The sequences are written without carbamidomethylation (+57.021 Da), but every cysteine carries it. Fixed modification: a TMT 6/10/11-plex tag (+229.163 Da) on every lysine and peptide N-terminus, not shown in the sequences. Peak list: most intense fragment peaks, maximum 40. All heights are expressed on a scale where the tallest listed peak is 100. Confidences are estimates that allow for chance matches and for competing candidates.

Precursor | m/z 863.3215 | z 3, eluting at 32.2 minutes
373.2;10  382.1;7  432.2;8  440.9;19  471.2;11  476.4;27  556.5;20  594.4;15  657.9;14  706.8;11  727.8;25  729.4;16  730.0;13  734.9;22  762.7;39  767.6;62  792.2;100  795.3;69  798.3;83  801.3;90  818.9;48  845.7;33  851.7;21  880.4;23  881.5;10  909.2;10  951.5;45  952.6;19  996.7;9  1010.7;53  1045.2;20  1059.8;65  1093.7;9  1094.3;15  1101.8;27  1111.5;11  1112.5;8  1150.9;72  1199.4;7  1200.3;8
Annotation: 1150.9 -> b20-H3PO4^2+, 1059.8 -> b18^2+, 767.6 -> b13-H3PO4^2+, 1010.7 -> b18-H3PO4^2+, 951.5 -> b8, 476.4 -> b8^2+, 880.4 -> b7 or b14^2+, 440.9 -> b7^2+, 594.4 -> b4, 1111.5 -> b9, 471.2 -> y4, 909.2 -> b15^2+, 373.2 -> y4-H3PO4, 1093.7 -> b9-H2O or b19-H3PO4^2+, 1112.5 -> b9 isotope, 1199.4 -> b20^2+
Potential peptides: {"GGSYSQAACS[Phospho]DS[Phospho]AQGSDVS[Phospho]LTA": "20%", "GGSYSQAACSDS[Phospho]AQGS[Phospho]DVS[Phospho]LTA": "10%", "GGSYSQAACS[Phospho]DSAQGS[Phospho]DVS[Phospho]LTA": "5%", "GGSYSQAACS[Phospho]DS[Phospho]AQGSDVSLT[Phospho]A": "5%", "something else": "60%"}

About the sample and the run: Organism: Homo sapiens. Conditions of this sample: strain: ALL-5 primary acute lymphoblastic leukemia cells; material: cells (G1 phase, elutriated); health: acute lymphoblastic leukemia; medium: Iscove's Modified Dulbecco's Medium with supplements; extract: phosphopeptide enriched (TiO2 and Fe-NTA). Proteins were digested with trypsin. The mass spectrometer used for acquisition was Orbitrap Fusion Lumos. MS2 resolution: low (0.5 m/z tolerance).